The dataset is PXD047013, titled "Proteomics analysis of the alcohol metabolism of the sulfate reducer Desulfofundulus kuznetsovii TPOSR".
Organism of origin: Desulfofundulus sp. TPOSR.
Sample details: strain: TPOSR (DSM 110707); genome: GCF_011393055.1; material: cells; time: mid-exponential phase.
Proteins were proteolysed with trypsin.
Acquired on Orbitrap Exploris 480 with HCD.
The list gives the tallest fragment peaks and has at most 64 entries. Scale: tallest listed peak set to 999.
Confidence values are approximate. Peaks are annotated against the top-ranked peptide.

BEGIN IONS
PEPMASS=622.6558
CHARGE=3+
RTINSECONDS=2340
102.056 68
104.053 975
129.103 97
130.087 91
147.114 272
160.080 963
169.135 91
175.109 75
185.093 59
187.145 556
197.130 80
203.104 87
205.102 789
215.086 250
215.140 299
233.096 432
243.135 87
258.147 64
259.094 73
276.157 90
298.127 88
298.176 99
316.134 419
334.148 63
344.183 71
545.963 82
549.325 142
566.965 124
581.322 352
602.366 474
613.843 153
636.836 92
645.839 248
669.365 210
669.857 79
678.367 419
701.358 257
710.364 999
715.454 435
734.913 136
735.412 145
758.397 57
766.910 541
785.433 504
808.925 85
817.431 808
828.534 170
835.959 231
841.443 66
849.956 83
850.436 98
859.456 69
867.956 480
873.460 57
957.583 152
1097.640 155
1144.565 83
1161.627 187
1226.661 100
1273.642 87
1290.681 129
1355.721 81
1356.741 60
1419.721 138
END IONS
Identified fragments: y1 (147.114); y2 (276.157); y5 (602.366); y6 (715.454); y7 (828.534); y8 (957.583); y10 (1161.627); y10++ (581.322); y11 (1290.681); y11++ (645.839); y12 (1419.721); y12++ (710.364); y13++ (766.910); y14++ (817.431); y15++ (867.956); b2 (233.096); b3 (334.148); y1-H2O (129.103); y1-NH3 (130.087); y2-H2O (258.147); y10-CH4SO (1097.640); y10-CH4SO++ (549.325); y11-NH3 (1273.642); y11-CH4SO++ (613.843); y11-H2O++ (636.836); y12-CH4SO (1355.721); y12-CH4SO++ (678.367); y12-H2O++ (701.358); y13-CH4SO++ (734.913); y13-NH3++ (758.397); y14-CH4SO++ (785.433); y14-NH3++ (808.925); y15-CH4SO++ (835.959); b2-H2O (215.086); b3-H2O (316.134); a2 (205.102); int TT-CO (175.109); int TT-H2O (185.093); int TI-CO (187.145); int TI-H2O (197.130); int TT (203.104); int TI (215.140); int IE (243.135); int EE (259.094); int TIE (344.183); immonium E (102.056); immonium M (104.053); y13-CH4SO++ isotope (735.412)
Peptide matches:
  MTTIEEGM[+15.9949]ELLGRLEK | 99%
PTMs: oxidation on M8 | Chemical formula: C78H136N20O28S2 | Calculated monoisotopic mass: 1864.9274 Da | Mass error: +9.7 ppm | Share of listed intensity explained: 84% | Bonds covered: 12 of 15 | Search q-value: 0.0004 | Precursor neutral mass: 1864.946 Da | Cleavage: one end was not made by the enzyme | Stretches of unproven order: G7-M8, G12-L14